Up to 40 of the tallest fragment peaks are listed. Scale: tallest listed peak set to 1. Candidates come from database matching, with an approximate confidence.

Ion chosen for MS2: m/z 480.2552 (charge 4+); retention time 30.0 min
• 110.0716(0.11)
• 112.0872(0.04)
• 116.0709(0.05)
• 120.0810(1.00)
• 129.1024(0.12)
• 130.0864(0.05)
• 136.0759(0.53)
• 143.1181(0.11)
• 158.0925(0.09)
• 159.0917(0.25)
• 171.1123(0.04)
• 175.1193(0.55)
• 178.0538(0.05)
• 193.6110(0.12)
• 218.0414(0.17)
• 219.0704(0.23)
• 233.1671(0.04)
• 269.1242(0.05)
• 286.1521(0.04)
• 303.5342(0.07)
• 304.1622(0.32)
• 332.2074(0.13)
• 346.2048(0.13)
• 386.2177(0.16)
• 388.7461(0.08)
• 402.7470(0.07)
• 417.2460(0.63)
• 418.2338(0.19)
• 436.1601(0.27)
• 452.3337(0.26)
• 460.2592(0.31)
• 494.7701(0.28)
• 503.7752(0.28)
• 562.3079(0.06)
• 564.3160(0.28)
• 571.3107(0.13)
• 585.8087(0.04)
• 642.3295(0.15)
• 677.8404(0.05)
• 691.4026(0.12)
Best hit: GLVRQHLDSYNAFIER
Confidence in the match: confident
Also possible: none close
Mods: none | Formula: C85H132N26O25 | Mass error: +3.1 ppm | Explained intensity: 67% | Protein: DNA-directed RNA polymerase subunit beta (PF1564, Q8U0M3) | Protein's organism: Pyrococcus furiosus | Measured neutral mass: 1916.992 Da
Peak identities: immonium H 110.0716, immonium R-NH3 112.0872, immonium F 120.0810, immonium Y 136.0759, a2+ 143.1181, y1-NH3+ 158.0925, b2+ 171.1123, y1+ 175.1193, y2-H2O+ 286.1521, y2+ 304.1622, b6++ 346.2048, b7++ 402.7470, y3+ 417.2460, b8++ 460.2592, b9-H2O++ 494.7701, b9++ 503.7752, y4+ 564.3160, b11++ 642.3295, b12++ 677.8404, b6+ 691.4026

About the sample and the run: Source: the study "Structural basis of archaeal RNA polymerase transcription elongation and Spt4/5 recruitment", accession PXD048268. Material from Pyrococcus furiosus was analysed. Structure-function study of archaeal RNA polymerase and Spt4/5 in Pyrococcus furiosus. Affinity purification-mass spectrometry compared His-tagged RNA polymerase (rpoD-tagged strain) pulldowns with a His-tag-only control strain to identify interacting proteins, four replicates each. His-tag pulldown on MagneHis beads from lysed cells, acetone precipitation, SDS-PAGE with 23 gel slices, in-gel trypsin digestion, C18 nanoLC, Q Exactive HF DDA Top30; Mascot-merged results per lane. Sample conditions: material: His-tag affinity eluate from cell lysate; genotype: His-tagged rpoD (RNA polymerase subunit D); treatment: pulldown bait: His-tagged RNA polymerase; time: 12 hours growth; medium: half-strength SME with yeast extract, peptone, pyruvate; setting: 95 °C, anaerobic. Protease for the digest: trypsin. The peptides were measured on Q Exactive HF.